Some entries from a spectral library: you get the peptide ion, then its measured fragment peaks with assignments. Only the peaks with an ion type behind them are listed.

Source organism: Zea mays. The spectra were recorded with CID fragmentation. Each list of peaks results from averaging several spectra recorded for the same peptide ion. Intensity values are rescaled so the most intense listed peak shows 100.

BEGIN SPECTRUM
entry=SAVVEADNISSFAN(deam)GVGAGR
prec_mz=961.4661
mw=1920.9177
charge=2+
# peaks
x 360.191, ab 28, ion y4
x 415.179, ab 19, ion int VEAD
x 468.241, ab 37, ion b5-H2O
x 486.248, ab 45, ion b5
x 516.280, ab 31, ion y6
x 557.283, ab 37, ion b6
x 631.307, ab 64, ion y7
x 632.300, ab 36, ion y7 iso1
x 786.352, ab 49, ion b8
x 832.883, ab 34, ion y17++
x 849.407, ab 28, ion y9
x 899.431, ab 67, ion b9
x 936.444, ab 67, ion y10
x 952.949, ab 24, ion precursor-NH3++
x 1023.481, ab 100, ion y11
x 1136.552, ab 29, ion y12
x 1436.661, ab 20, ion y15
END SPECTRUM
Confidence: 95%

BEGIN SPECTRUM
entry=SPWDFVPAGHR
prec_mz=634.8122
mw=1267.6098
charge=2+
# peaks
x 371.164, ab 12, ion b3
x 399.159, ab 15, ion int PWD
x 449.176, ab 9, ion int WDF
x 486.190, ab 28, ion b4
x 520.252, ab 10, ion y5-NH3
x 537.280, ab 100, ion y5
x 542.762, ab 7, ion y9++
x 546.221, ab 9, ion int PWDF
x 591.286, ab 25, ion y10++
x 625.797, ab 7, ion precursor-H2O++
x 626.304, ab 11, ion precursor-H2O++ iso1
x 704.328, ab 9, ion a6
x 732.325, ab 24, ion b6
x 783.413, ab 43, ion y7
x 898.440, ab 53, ion y8
x 1084.519, ab 29, ion y9
END SPECTRUM
Confidence: 99%